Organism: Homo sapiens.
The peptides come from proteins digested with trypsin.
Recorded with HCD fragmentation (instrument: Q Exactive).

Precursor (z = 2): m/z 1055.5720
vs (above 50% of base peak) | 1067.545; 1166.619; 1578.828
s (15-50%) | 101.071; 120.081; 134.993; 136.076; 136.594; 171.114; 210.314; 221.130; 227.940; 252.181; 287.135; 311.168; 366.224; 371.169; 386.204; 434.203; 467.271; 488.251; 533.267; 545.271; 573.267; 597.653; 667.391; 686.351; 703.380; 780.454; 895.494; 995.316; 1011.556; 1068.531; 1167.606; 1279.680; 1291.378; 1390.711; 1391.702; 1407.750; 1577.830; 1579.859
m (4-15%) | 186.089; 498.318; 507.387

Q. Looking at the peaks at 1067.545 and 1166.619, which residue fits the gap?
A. The difference is 99.074, which corresponds to valine (V), residue mass 99.068.

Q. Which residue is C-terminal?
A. Lysine (K)

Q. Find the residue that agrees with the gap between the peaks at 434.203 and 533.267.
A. The two peaks differ by 99.064; this matches valine (V), residue mass 99.068.

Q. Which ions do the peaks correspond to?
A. 101.071 Imm-Q, 120.081 Imm-F, 171.114 int GI, 186.089 int AN, 221.130 a2, 252.181 y2, 287.135 int TAN, 366.224 y3, 386.204 int TANV, 434.203 b4, 467.271 y4, 533.267 b5, 573.267 b6-NH3, 667.391 y6, 686.351 b7-NH3, 703.380 b7, 895.494 y8, 1067.545 y10, 1166.619 y11, 1279.680 y12, 1390.711 y13-NH3, 1391.702 y13-NH3 isotope, 1407.750 y13

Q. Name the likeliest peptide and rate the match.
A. FTANVGIQIVGDDLTVTNPK(+8.01) [0.99]

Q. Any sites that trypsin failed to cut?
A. Zero missed sites.